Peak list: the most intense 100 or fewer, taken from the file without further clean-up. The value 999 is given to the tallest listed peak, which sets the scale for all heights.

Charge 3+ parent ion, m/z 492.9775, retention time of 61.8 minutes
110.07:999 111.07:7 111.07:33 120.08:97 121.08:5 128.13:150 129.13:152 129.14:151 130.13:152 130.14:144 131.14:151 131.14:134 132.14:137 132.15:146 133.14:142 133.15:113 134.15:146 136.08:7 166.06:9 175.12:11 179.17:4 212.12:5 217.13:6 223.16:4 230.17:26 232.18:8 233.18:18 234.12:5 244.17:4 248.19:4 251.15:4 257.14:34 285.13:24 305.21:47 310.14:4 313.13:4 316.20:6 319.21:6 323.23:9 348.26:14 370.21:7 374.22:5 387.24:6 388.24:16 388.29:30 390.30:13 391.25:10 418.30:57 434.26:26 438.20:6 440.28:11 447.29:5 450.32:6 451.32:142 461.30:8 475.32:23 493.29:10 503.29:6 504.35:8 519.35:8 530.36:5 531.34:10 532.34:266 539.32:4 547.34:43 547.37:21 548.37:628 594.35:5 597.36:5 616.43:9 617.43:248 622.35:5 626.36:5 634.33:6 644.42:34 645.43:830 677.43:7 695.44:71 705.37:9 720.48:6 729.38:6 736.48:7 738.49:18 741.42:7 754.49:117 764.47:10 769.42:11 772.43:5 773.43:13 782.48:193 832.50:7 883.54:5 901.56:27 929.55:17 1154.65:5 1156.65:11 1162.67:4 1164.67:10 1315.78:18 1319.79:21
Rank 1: (+304.21)-LGGLHFPK(+304.21)
Chance of being right: 0.99
Other contenders: none
Monoisotopic mass: 1475.9110 Da; Mass error: -0.2 ppm; Backbone bonds with an ion: 7 of 7; From protein: THO complex subunit 5 homolog (Thoc5, Q68FX7); Residues: 446-453; Organism: Rattus norvegicus; Observed mass: 1475.911 Da; Stretches of unproven order: none
Peak identities:
immonium H: 110.07
b4: 645.43
y2: 548.37
b3: 532.34
a4: 617.43
b5: 782.48
reporter ion: 129.13
reporter ion: 130.13
reporter ion: 129.14
reporter ion: 131.14
reporter ion: 128.13
reporter ion: 134.15
reporter ion: 132.15
reporter ion: 130.14
y1: 451.32
reporter ion: 133.14
reporter ion: 132.14
reporter ion: 131.14
a5: 754.49
reporter ion: 133.15
immonium F: 120.08
y3: 695.44
b1: 418.30
whole tag: 305.21
int(HF-CO): 257.14
immonium H iso1: 111.07
a6: 901.56
int(HF): 285.13
b2: 475.32
b6: 929.55
a1: 390.30
b5-H2O: 764.47
a3: 504.35
y3-H2O: 677.43
y4: 832.50
immonium F iso1: 121.08
y2-H2O: 530.36
int(LH-CO): 223.16
int(LH): 251.15

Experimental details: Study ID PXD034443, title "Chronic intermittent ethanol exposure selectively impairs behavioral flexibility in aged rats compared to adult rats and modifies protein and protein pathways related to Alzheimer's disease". The sample derives from Rattus norvegicus. Experimental condition: material: hippocampus; time: aged (70 weeks old at start); tmt mix: ethanol gavage and water gavage rats; fraction: 22. Proteolysis: trypsin. Note that the instrument was Q Exactive HF.